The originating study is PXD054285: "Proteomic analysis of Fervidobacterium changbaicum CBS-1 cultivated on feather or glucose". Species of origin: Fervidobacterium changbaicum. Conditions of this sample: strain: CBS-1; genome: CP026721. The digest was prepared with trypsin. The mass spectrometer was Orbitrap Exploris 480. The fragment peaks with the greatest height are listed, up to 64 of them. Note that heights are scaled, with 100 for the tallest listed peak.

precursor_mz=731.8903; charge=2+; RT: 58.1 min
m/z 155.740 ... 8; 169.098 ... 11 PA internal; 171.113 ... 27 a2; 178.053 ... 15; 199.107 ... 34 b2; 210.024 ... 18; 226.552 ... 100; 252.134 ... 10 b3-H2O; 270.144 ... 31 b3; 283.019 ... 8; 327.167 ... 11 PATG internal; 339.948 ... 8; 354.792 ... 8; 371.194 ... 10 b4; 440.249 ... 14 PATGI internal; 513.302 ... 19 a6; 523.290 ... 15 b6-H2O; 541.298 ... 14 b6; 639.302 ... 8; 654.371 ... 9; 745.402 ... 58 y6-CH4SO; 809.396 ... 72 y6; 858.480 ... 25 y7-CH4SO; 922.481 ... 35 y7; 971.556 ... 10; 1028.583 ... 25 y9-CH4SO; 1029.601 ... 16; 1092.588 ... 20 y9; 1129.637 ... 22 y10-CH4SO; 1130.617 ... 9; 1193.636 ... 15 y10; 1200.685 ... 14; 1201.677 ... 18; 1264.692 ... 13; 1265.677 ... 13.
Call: TPATGIIPYM(ox)VQR 90%
Modified residues: oxidation on M10; Formula: C65H107N17O19S; Calculated mass: 1461.7650 Da; Error: +0.7 ppm; Backbone bonds with an ion: 5 of 12; Protein match: Ig-like domain (Group 3) (CBS1_04245, A0ABX5QRR5); Species: Fervidobacterium changbaicum